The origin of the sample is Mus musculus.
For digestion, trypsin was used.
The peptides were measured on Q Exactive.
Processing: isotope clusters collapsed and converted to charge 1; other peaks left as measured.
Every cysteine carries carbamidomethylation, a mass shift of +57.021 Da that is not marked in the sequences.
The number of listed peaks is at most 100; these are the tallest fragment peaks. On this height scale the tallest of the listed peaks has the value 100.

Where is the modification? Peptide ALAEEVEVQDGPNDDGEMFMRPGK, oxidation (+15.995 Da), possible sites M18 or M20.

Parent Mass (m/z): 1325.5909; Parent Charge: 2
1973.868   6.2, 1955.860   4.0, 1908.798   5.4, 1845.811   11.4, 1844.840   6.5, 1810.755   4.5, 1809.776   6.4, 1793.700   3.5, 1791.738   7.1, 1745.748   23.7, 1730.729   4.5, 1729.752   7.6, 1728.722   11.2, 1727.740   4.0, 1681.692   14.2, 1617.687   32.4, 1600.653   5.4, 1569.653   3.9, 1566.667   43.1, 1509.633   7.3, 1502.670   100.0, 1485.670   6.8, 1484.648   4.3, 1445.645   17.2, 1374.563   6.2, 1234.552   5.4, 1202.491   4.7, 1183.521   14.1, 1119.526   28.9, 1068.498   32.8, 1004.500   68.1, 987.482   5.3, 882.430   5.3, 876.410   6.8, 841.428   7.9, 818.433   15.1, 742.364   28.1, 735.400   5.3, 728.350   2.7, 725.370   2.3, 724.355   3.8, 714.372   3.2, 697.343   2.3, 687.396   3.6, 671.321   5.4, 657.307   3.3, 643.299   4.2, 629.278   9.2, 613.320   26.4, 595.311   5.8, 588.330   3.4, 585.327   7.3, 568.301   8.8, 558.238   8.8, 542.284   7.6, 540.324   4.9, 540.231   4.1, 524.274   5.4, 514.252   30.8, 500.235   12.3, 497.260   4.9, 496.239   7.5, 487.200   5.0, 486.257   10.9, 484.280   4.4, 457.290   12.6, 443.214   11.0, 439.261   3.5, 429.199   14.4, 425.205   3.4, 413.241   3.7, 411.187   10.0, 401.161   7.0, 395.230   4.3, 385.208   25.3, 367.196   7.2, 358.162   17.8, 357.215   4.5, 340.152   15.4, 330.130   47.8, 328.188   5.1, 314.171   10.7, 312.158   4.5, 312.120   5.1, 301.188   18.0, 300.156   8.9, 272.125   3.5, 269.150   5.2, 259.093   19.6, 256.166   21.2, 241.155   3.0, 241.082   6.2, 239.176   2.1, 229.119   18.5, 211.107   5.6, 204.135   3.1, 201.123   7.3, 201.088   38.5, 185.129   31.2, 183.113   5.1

Modification at M18 explains y5 at 588.330 and y6 at 735.400; modification at M20 does not. The modified residue is M18: ALAEEVEVQDGPNDDGEM[Oxidation]FMRPGK.

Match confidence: 99%
Fragment assignments:
185.129 b2
204.135 y2
256.166 b3
301.188 y3
312.120 internal AEE-H2O
314.171 internal LAE
328.188 internal VEV
330.130 internal AEE
340.152 internal EEV-H2O
357.215 a4
358.162 internal EEV
367.196 b4-H2O
385.208 b4
429.199 internal AEEV
443.214 internal LAEE
457.290 y4
486.257 a5
496.239 b5-H2O
514.252 b5
585.327 a6
588.330 y5
595.311 b6-H2O
613.320 b6
714.372 a7
724.355 b7-H2O
735.400 y6
742.364 b7
818.433 y7-CH4SO
841.428 b8
882.430 y7
1004.500 y9-CH4SO
1068.498 y9
1119.526 y10-CH4SO
1183.521 y10
1234.552 y11-CH4SO
1445.645 y13-CH4SO
1502.670 y14-CH4SO
1509.633 y13
1566.667 y14
1681.692 y15
1745.748 y16-CH4SO
1791.738 y16-H2O
1809.776 y16
1973.868 y18-CH4SO